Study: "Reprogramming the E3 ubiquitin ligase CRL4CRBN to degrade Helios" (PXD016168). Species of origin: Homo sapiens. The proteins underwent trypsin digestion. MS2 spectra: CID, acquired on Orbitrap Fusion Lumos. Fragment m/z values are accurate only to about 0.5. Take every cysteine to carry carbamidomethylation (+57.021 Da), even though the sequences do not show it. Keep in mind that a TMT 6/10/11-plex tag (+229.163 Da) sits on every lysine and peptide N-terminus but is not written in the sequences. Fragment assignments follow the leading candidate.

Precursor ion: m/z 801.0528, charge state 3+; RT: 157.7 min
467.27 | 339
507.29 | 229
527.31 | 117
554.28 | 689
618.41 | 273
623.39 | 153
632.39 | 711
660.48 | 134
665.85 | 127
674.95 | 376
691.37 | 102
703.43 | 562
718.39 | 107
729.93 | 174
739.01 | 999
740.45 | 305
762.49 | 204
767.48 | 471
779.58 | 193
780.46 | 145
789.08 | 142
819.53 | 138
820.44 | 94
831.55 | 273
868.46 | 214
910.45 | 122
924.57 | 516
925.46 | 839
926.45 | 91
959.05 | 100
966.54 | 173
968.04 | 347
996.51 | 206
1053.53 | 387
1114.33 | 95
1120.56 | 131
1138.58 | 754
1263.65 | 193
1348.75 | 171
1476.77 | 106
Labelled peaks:
- 467.27: y3
- 554.28: y4
- 740.45: y5
- 868.46: y7
- 925.46: y8
- 996.51: y9
- 1053.53: y10
- 527.31: y10^2
- 1263.65: y12
- 632.39: y12^2
- 718.39: y14^2
- 507.29: b2
- 691.37: b4
- 762.49: b5
- 819.53: b6
- 966.54: b7
- 1138.58: b9
- 618.41: b10^2
- 1348.75: b11
- 674.95: b11^2
- 703.43: b12^2
- 1476.77: b13
- 739.01: b13^2
- 767.48: b14^2
- 831.55: b16^2
- 924.57: b17^2
- 968.04: b18^2
- 1114.33: b20^2
- 623.39: y12-H2O^2
- 1120.56: b9-H2O
- 665.85: b11-H2O^2
- 729.93: b13-H2O^2
- 959.05: b18-H2O^2
- 926.45: y8 M+1
Candidate: NYPSAGFGDPLGAGAGWSYER
Estimated confidence: 99%
Alternatives: none
Calculated monoisotopic mass: 2400.1338 Da; Observed mass: 2400.137 Da